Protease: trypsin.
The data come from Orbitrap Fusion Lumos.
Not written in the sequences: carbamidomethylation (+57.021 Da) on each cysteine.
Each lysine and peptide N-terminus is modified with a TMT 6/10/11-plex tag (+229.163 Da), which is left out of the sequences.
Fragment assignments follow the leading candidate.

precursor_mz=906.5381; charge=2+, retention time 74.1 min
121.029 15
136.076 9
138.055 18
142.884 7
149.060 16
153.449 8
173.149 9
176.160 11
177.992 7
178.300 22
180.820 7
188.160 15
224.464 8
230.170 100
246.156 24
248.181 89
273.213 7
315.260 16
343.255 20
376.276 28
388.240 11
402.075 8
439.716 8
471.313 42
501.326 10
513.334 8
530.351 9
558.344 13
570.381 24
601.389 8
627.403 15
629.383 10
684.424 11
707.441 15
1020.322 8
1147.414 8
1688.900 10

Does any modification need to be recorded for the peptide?
None.

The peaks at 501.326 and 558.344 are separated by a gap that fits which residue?
The observed gap, 57.018, agrees with the residue mass of glycine (G), 57.021.

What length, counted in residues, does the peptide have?
It has 15 residues.

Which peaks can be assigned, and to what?
376.276	y1 +K
530.351	y3 +PG
627.403	y4 +P
684.424	y5 +G
388.240	b2 +TG
501.326	b3 +I
558.344	b4 +G
629.383	b5 +A
601.389	a5
230.170	intact tag

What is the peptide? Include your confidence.
TGIGAPTISTGPPGK - 99%

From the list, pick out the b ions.
b2, b3, b4 and b5.

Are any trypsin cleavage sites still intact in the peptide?
Zero.